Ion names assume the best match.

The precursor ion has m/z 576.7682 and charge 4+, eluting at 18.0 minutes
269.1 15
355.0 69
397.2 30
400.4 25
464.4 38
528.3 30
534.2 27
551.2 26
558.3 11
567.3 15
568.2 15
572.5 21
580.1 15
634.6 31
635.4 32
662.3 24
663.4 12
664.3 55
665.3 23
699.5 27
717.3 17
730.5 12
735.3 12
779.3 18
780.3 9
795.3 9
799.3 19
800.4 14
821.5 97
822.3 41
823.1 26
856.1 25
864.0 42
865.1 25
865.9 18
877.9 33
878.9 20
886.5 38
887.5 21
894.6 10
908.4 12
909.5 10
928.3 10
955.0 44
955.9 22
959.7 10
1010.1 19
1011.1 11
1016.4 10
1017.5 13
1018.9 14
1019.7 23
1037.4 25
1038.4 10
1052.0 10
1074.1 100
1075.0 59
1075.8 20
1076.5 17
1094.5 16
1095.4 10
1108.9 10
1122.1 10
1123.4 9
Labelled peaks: 269.1 c2; 397.2 c3; 534.2 c4; 551.2 z4; 567.3 y4; 634.6 c10++; 662.3 c5; 664.3 z5; 779.3 z6; 795.3 y6; 799.3 c6; 821.5 c13++; 877.9 c14++; 886.5 z14++; 894.6 y14++; 908.4 z7; 955.0 z15++; 1010.1 c16++; 1018.9 z16++; 1037.4 z8; 1074.1 c17++
Call: HNQHQHQQVNEEDLYTQR, 0.99
Precursor mass error: +0.4 ppm
Matched intensity: 43%
Bond coverage: 12 of 17
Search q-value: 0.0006
Protein match: Phospholipase D1 (SPO14, P36126)
Species: Saccharomyces cerevisiae
Precursor neutral mass: 2303.044 Da

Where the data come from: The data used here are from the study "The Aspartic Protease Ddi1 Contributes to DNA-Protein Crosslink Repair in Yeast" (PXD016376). Material from Saccharomyces cerevisiae was analysed. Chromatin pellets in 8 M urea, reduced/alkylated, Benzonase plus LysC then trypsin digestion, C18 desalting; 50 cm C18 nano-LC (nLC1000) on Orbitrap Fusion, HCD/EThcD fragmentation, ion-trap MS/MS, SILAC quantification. Sample conditions: material: chromatin fraction. Proteolysis was carried out with trypsin. Fragment spectra were generated by EThcD and measured on Orbitrap Fusion. Low-resolution MS/MS; allow 0.5 m/z on fragment masses.